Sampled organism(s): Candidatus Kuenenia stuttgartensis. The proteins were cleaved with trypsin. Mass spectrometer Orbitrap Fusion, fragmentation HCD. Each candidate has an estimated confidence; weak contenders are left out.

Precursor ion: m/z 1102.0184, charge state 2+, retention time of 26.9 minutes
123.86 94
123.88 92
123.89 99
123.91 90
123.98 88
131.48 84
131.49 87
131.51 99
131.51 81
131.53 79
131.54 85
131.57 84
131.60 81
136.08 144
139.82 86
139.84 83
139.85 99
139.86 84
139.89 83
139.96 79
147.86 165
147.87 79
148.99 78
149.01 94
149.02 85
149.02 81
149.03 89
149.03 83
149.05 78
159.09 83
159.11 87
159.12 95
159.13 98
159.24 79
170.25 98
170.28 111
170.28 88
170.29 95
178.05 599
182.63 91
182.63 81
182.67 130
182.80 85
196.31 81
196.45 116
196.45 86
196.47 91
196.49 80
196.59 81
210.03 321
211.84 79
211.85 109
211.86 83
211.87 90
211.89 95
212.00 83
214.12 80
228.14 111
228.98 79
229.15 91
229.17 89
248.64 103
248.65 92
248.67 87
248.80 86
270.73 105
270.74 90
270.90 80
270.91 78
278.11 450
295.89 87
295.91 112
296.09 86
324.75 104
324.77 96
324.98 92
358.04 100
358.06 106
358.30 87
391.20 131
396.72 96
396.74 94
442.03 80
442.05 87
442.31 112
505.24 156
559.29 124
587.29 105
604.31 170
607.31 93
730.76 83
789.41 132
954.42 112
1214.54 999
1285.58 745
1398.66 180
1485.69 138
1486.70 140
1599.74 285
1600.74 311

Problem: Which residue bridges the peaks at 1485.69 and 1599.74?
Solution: Observed 114.05, residue mass 114.04, matched to asparagine (N).

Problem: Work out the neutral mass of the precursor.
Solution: M = (m/z − 1.00728) × 2 = 2202.022 Da.

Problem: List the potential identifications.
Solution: YNINVNSIAPYSMETETTR, firm, 99%

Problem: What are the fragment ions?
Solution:
- y10, 1214.54
- y11, 1285.58
- b2, 278.11
- y14 iso1, 1600.74
- y14, 1599.74
- y12, 1398.66
- b5, 604.31
- b4, 505.24
- Imm-Y, 136.08
- y13 iso1, 1486.70
- y13, 1485.69
- b3, 391.20
- y8, 954.42
- b5-NH3, 587.29
- y5, 607.31

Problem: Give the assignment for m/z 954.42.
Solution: m/z 954.42 is identified as y8, representing the last 8 residues (SMETETTR), charge 1+.

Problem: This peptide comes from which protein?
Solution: 3-oxoacyl-[acyl-carrier-protein] reductase FabG (fabG, Q1PVP3, Kuenenia stuttgartiensis), residues 180 to 198.

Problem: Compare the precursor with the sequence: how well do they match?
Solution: Error -1.8 ppm vs. calculated m/z 1102.0204.

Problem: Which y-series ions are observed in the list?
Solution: y5, y8, y10, y11, y12, y13 and y14.